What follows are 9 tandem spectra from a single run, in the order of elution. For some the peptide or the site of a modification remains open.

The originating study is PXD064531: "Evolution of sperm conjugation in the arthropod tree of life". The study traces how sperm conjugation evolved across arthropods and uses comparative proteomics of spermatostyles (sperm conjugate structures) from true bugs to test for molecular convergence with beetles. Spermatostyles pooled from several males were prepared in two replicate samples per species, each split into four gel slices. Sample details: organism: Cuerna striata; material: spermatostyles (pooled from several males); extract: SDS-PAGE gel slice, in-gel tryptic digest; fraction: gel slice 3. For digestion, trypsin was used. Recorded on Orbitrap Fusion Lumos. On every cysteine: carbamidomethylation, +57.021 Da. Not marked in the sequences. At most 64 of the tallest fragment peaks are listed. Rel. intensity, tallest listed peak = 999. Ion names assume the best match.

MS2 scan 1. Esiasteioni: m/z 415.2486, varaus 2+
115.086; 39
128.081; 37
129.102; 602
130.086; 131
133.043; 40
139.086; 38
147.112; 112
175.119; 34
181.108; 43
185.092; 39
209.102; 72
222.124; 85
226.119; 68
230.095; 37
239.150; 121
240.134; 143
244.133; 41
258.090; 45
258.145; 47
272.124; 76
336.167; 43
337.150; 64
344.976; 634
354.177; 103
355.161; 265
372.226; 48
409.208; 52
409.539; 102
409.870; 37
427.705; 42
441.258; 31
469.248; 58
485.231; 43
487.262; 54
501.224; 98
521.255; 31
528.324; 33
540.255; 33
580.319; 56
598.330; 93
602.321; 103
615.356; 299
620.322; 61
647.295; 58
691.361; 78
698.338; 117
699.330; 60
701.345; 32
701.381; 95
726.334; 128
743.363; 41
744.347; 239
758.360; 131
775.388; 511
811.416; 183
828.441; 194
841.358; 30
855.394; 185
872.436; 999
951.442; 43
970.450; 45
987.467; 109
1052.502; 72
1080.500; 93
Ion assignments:
129.102  y1-H2O
130.086  y1-NH3
147.112  y1
258.145  y2-NH3
602.321  y5
701.381  y6
Candidates, best first:
  KVNVNQK - 0.50

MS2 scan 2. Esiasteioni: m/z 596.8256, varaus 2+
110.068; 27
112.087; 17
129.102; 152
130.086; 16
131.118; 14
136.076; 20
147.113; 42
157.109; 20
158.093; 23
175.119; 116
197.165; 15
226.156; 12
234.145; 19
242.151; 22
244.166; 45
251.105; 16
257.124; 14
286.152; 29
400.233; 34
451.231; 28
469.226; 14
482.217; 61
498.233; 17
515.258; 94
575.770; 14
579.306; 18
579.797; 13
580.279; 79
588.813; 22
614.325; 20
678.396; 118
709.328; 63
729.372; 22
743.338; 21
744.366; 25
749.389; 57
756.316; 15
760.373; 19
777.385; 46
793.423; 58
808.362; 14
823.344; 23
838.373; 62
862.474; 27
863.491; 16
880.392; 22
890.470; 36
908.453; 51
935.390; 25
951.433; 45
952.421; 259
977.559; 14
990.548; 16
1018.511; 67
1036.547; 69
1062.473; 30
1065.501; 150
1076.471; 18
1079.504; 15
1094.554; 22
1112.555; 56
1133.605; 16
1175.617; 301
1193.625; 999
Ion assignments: nothing assigned
Candidates, best first: unidentified

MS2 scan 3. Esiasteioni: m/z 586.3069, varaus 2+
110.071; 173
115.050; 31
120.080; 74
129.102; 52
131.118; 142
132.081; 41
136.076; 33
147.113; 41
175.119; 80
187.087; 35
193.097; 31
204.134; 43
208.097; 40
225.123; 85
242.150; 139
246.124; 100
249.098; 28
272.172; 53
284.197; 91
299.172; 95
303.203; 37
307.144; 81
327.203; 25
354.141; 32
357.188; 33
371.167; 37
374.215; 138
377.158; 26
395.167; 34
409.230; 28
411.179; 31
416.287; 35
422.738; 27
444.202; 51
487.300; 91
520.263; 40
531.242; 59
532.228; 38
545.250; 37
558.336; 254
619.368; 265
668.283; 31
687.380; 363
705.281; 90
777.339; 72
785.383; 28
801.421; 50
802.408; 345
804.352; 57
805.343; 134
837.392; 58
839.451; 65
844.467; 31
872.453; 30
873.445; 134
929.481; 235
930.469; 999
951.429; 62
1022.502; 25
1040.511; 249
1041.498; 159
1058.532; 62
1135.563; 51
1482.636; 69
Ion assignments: nothing assigned
Candidates, best first: no peptide assigned
Several fragments fit a peptide of similar m/z: IQGANEAIAQR [z=2] - y1 175.119, b2 242.150, b3 299.172, y3 374.215, y4 487.300, y5 558.336, y6 687.380, y7 801.421, y8 872.453, y9 929.481

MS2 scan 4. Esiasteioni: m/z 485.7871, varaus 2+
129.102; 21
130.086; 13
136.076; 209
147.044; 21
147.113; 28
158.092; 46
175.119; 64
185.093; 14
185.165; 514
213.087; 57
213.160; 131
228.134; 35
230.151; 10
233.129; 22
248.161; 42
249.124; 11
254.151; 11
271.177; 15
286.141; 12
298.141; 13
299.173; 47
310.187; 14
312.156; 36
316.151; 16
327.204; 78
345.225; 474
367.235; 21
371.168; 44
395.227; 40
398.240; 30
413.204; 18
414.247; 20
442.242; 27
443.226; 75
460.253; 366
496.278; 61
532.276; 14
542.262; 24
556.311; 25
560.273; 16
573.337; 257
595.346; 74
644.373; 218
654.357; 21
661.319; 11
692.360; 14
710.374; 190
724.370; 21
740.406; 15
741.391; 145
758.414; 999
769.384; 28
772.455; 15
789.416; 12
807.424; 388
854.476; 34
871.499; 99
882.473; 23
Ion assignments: nothing assigned
Candidates, best first: unidentified
Several fragments fit a peptide of similar m/z: YPDVTFTK [z=2] - y1 147.113, y2 248.161, y3 395.227, y4 496.278, y5 595.346, y6 710.374, y7 807.424

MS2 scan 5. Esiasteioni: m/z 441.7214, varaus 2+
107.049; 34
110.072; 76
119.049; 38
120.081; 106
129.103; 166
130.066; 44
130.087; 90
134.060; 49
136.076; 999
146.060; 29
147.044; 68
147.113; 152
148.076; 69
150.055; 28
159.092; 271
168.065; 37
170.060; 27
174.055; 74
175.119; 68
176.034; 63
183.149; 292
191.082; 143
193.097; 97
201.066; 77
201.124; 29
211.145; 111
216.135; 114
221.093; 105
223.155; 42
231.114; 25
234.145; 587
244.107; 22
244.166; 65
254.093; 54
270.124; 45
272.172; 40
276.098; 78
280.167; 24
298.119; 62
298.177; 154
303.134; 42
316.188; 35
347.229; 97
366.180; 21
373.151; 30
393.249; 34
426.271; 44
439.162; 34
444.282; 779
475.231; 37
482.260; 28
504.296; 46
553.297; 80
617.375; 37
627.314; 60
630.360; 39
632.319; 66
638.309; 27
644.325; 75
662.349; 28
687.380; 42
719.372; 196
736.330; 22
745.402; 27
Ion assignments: nothing assigned
Candidates, best first: not identified

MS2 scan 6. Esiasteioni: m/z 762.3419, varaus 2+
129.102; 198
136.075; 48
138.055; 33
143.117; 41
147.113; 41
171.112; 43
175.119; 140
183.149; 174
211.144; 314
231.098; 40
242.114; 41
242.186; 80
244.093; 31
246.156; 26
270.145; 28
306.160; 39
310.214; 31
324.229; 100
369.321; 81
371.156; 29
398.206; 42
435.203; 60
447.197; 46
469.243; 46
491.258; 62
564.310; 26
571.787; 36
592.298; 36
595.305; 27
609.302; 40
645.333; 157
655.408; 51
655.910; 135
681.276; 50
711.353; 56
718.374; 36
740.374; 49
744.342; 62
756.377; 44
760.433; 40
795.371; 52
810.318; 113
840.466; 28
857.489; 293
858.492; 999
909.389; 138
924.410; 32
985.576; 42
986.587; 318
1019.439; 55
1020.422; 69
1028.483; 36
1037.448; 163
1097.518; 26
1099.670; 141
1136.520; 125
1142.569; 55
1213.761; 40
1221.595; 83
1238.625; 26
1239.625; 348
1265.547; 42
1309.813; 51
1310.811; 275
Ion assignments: nothing assigned
Candidates, best first: unidentified

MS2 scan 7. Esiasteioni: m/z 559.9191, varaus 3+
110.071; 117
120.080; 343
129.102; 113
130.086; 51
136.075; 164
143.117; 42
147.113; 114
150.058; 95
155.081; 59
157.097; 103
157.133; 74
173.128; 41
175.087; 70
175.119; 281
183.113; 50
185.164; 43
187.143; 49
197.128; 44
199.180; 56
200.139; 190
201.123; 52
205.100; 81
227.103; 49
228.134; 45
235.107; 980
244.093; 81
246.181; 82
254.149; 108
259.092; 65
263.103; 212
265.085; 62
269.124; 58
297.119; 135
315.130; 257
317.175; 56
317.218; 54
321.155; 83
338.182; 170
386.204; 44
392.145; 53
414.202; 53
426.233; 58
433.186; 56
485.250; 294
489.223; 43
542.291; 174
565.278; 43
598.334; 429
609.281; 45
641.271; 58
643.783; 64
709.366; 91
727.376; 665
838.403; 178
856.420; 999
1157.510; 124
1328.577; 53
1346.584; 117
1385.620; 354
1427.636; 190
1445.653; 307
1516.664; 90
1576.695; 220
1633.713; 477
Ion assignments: nothing assigned
Candidates, best first: unidentified
Several fragments fit a peptide of similar m/z: DFEELFYR [z=2] - y1 175.119, b2 263.103, y2 338.182, b3 392.145, y3 485.250, y4 598.334, y5 727.376, y6 856.420

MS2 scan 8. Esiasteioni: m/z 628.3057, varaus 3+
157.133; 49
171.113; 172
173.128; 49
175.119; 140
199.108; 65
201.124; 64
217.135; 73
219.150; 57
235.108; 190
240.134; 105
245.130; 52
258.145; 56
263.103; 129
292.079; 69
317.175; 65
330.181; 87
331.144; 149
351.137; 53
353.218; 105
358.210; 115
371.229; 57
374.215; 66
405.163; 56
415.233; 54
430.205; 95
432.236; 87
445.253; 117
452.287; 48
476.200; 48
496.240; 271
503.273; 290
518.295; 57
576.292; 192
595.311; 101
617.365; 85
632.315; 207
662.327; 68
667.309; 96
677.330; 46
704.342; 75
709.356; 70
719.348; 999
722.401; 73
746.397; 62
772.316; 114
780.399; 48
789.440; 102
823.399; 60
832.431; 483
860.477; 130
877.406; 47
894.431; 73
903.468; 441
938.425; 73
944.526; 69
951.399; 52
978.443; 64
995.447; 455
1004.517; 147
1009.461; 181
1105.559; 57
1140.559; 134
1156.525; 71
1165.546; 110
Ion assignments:
175.119  y1
374.215  y4
445.253  y5
576.292  y6
746.397  y8
951.399  b10
Candidates, best first:
  AGEGGFMPFGVSGIMAGAAR - 0.80

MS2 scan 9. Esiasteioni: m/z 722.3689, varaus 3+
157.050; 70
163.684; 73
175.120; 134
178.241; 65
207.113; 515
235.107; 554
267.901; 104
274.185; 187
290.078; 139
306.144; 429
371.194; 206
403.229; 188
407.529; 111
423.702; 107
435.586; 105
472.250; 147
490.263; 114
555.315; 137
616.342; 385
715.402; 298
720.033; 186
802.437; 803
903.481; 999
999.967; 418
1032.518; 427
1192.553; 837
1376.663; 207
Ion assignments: nothing assigned
Candidates, best first: unassigned